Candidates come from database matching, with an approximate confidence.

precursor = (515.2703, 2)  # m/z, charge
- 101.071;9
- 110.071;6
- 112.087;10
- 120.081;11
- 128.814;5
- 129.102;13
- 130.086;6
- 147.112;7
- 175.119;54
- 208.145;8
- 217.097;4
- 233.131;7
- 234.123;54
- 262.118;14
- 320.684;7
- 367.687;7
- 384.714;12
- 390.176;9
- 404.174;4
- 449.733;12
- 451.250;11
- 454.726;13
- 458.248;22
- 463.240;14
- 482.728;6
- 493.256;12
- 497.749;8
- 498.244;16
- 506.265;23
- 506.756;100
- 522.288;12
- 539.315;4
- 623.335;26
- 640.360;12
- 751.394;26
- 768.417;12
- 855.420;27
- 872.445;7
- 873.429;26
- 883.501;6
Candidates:
- NFQTAHRR 0.98
Modifications: none; Elemental formula: C43H68N18O12; Error: -0.4 ppm; Matched intensity: 74%; Cleavages seen: 5 of 7
Ions assigned: 506.76: precursor-NH3++, 234.12: a2, 175.12: y1, 855.42: b7, 623.34: y5-NH3, 751.39: y6-NH3, 506.27: precursor-H2O++, 458.25: y7++, 262.12: b2, 522.29: y4-NH3, 384.71: y6++, 449.73: y7-NH3++, 640.36: y5, 768.42: y6, 120.08: Imm-F, 451.25: y3-NH3, 112.09: Imm-R-NH3, 390.18: b3, 101.07: Imm-Q, 320.68: y5++, 110.07: Imm-H, 539.32: y4

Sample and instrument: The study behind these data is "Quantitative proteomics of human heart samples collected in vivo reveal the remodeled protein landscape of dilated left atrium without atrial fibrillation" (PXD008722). Organism: Homo sapiens. The proteins had been digested by trypsin. Measured on Q Exactive (HCD).